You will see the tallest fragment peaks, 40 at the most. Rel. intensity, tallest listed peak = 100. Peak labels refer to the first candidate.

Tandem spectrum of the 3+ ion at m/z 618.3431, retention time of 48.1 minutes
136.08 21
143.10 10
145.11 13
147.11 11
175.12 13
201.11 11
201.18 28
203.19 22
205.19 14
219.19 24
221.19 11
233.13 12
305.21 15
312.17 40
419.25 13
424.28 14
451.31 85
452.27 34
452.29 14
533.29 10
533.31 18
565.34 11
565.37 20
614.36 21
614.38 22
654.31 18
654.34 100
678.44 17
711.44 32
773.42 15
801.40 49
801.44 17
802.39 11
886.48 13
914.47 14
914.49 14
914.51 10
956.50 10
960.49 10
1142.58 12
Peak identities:
654.34 b3
451.31 y1
801.40 b4
452.27 b1
711.44 y3
614.38 y2
136.08 Imm-Y
305.21 intact tag
914.49 b5
424.28 a1
1142.58 b7
Rank 1: (+304.21)-FSDFLLDPYK(+304.21)
Posterior probability: 99%
Formula: C75[13C]14H133N17[15N]2O23
Calculated monoisotopic mass: 1852.0232 Da
Precursor error: -8.5 ppm
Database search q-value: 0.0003
Protein: Bromodomain adjacent to zinc finger domain 1B (BAZ1B, A0ABI7WB31)
Location: 288-297
Organism: Felis catus

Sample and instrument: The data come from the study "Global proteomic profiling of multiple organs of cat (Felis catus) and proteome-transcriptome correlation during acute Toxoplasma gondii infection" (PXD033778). Material from Felis catus was analysed. Sample conditions: time: 7 days post-infection. The peptides result from digestion with trypsin. Spectra from TripleTOF 5600.